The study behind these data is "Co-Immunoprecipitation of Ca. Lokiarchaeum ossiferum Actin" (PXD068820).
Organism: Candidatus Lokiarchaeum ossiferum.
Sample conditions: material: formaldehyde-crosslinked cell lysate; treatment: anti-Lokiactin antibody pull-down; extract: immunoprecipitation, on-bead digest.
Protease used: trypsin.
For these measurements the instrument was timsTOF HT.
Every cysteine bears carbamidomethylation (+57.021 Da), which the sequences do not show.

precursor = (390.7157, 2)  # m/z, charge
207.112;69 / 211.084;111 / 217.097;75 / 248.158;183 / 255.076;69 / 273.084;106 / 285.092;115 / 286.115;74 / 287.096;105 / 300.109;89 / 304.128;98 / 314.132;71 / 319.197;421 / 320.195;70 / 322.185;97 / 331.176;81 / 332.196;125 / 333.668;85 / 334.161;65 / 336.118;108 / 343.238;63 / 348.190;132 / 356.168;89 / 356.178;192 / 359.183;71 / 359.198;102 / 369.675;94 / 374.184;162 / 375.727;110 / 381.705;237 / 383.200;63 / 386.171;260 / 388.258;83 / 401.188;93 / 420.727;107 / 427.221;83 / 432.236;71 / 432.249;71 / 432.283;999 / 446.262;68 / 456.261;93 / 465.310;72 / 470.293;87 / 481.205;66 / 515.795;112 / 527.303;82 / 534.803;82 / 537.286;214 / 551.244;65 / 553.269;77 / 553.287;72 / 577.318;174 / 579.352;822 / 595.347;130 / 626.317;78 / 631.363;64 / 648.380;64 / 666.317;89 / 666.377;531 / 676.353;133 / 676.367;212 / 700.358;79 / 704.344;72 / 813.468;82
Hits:
1) NSFLATK | 98%
Formula: C35H57N9O11; Error: -1.2 ppm; Intensity explained: 39%; Cleavages seen: 5 of 6; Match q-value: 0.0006; From protein: UDP-glucose 6-dehydrogenase (NEF87_004130, A0ABY6HWD6); Location: 215-221; Taxon: Candidatus Lokiarchaeum; Observed mass: 779.417 Da; Order not shown by the fragments: T6-K7
Annotated peaks:
207.112;69 n/a / 211.084;111 n/a / 217.097;75 n/a / 248.158;183 y2+ / 255.076;69 n/a / 273.084;106 n/a / 285.092;115 n/a / 286.115;74 n/a / 287.096;105 n/a / 300.109;89 n/a / 304.128;98 n/a / 314.132;71 n/a / 319.197;421 y3+ / 320.195;70 n/a / 322.185;97 n/a / 331.176;81 n/a / 332.196;125 int(FLA) / 333.668;85 n/a / 334.161;65 n/a / 336.118;108 n/a / 343.238;63 n/a / 348.190;132 int(SFL) / 356.168;89 n/a / 356.178;192 n/a / 359.183;71 n/a / 359.198;102 n/a / 369.675;94 n/a / 374.184;162 n/a / 375.727;110 n/a / 381.705;237 prec-H2O++ / 383.200;63 n/a / 386.171;260 n/a / 388.258;83 n/a / 401.188;93 n/a / 420.727;107 n/a / 427.221;83 n/a / 432.236;71 n/a / 432.249;71 n/a / 432.283;999 y4+ / 446.262;68 n/a / 456.261;93 n/a / 465.310;72 n/a / 470.293;87 n/a / 481.205;66 n/a / 515.795;112 n/a / 527.303;82 n/a / 534.803;82 n/a / 537.286;214 n/a / 551.244;65 n/a / 553.269;77 n/a / 553.287;72 n/a / 577.318;174 n/a / 579.352;822 y5+ / 595.347;130 n/a / 626.317;78 n/a / 631.363;64 n/a / 648.380;64 y6-H2O+ / 666.317;89 n/a / 666.377;531 y6+ / 676.353;133 n/a / 676.367;212 n/a / 700.358;79 n/a / 704.344;72 n/a / 813.468;82 n/a